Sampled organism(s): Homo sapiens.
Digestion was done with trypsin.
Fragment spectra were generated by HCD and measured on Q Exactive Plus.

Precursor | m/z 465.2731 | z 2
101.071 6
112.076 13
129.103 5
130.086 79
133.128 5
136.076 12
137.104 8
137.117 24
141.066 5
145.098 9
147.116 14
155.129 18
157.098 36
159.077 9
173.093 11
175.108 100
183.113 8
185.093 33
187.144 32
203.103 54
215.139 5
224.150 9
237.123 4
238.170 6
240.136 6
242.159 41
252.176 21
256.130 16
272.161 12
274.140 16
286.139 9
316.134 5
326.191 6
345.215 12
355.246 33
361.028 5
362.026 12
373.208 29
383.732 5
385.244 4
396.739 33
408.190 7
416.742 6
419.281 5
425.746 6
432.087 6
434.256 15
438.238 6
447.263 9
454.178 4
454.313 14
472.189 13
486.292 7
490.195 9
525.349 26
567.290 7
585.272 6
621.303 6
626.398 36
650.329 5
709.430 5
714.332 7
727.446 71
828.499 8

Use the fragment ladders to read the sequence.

A precursor at m/z 465.2731 with charge 2+ means a neutral mass of 928.532 Da.

From a start of water plus a proton (19.018), the y ions read from the C-terminal end:
y1 155.129: +136.111 = K(+8.01)
y2 242.159: +87.030 = S
y3 355.246: +113.087 = L/I
y4 454.313: +99.067 = V
y5 525.349: +71.036 = A
y6 626.398: +101.049 = T
y7 727.446: +101.048 = T
y8 828.499: +101.053 = T
Mass difference, last y ion to MH+: 101.04 = T

The match is the peptide TTTTAVISK[+8.0142]. Its calculated mass is 928.532 Da. The steps do not tell L from I, so the letters chosen there are not shown by the ladders.

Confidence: 0.99
Matched peaks:
- y1 +K[+8.0142], 155.129
- y2 +S, 242.159
- y3 +I, 355.246
- y4 +V, 454.313
- y5 +A, 525.349
- y6 +T, 626.398
- y7 +T, 727.446
- y8 +T, 828.499
- b2 +TT, 203.103
- y1-18, 137.117
- y2-18, 224.150
- y7-18, 709.430
- b2-18, 185.093
- b3-18, 286.139
- a2, 175.108
- int. TA-28, 145.098
- int. TA, 173.093
- int. TTA-18, 256.130
- int. TAV, 272.161
- int. TTA, 274.140
- int. TTAV, 373.208
- int. TAVI, 385.244